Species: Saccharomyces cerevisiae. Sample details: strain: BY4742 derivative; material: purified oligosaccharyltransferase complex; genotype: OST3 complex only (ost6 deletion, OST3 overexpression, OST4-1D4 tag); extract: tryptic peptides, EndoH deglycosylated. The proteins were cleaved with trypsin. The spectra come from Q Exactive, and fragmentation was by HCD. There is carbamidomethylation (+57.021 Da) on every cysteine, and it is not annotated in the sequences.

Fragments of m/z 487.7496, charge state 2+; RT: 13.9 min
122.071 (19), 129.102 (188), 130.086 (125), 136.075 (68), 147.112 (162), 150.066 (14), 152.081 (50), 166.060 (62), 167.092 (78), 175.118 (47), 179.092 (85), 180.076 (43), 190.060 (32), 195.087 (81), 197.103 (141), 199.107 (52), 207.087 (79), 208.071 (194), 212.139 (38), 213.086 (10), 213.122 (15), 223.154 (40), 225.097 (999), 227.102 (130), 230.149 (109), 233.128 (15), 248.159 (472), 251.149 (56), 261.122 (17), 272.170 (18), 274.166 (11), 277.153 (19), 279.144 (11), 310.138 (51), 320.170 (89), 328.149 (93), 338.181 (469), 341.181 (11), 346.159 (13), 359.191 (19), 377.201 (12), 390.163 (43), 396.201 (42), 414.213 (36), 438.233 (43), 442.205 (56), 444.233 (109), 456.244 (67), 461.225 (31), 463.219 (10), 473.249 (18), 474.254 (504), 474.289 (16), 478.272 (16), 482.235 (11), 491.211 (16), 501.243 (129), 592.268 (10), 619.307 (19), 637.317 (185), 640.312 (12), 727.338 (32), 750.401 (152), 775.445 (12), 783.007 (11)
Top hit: SHLYPETK [99%]
Modified residues: none
Explained intensity: 81%
Cleavages seen: 7 of 7
From protein: Dolichyl-diphosphooligosaccharide--protein glycosyltransferase subunit 3 (OST3, P48439)
Location: 296-303
Order not fixed by the main ion series: none
Explained peaks: 129.102 y1-18, 130.086 y1-17, 136.075 immonium Y, 147.112 y1, 197.103 a2, 199.107 internal-PE-28, 207.087 b2-18, 223.154 internal-HL-28, 225.097 b2, 227.102 internal-PE, 230.149 y2-18, 233.128 internal-YP-28, 248.159 y2, 251.149 internal-HL, 261.122 internal-YP, 277.153 internal-LY, 310.138 internal-PET-18, 320.170 b3-18, 328.149 internal-PET, 338.181 b3, 359.191 y3-18, 377.201 y3, 390.163 internal-YPE, 414.213 internal-HLY, 444.233 y7(2+), 456.244 y4-18, 473.249 a4, 474.254 y4, 491.211 internal-YPET, 501.243 b4, 619.307 y5-18, 637.317 y5, 727.338 b6, 750.401 y6